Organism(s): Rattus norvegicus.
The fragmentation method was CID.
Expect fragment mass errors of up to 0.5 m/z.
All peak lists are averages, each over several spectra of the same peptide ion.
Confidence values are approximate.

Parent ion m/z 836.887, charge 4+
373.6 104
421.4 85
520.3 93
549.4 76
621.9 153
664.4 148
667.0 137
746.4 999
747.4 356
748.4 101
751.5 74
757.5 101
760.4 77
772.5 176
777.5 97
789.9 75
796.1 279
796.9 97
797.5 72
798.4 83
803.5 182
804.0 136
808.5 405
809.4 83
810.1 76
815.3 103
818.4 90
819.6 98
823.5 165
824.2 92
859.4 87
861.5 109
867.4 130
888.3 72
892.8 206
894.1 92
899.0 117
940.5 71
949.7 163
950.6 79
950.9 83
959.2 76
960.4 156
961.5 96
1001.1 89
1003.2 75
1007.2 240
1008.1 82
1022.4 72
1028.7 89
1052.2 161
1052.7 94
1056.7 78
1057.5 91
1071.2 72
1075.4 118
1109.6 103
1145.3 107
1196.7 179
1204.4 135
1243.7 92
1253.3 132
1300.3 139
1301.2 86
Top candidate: DGGDKKEPTQADGEDQILDKEDTLPEEESR
Est. probability: 0.99
Mods: none
Molecular formula: C136H218N38O60
Calculated mass: 3343.5175 Da
Intensity explained: 47%
Backbone bonds with an ion: 14 of 29
Peak identities: 746.4 y6 | 747.4 y6 isotope | 1007.2 b19 2+ | 772.5 b15 2+ | 949.7 b18 2+ | 1052.2 y18 2+ | 960.4 y8 | 621.9 b12 2+ | 1300.3 b24 2+ | 667.0 y11 2+ | 1204.4 y10 | 1075.4 y9 | 1145.3 y20 2+ | 373.6 y6 2+ | 1109.6 y19 2+ or b11-H2O | 961.5 y8 isotope | 520.3 y4 | 1243.7 b23 2+ | 1057.5 y9-H2O or b29 3+ | 1028.7 b28 3+ | 1001.1 y26 3+ | 859.4 y7 | 959.2 y16 2+ | 940.5 b18-H2O 2+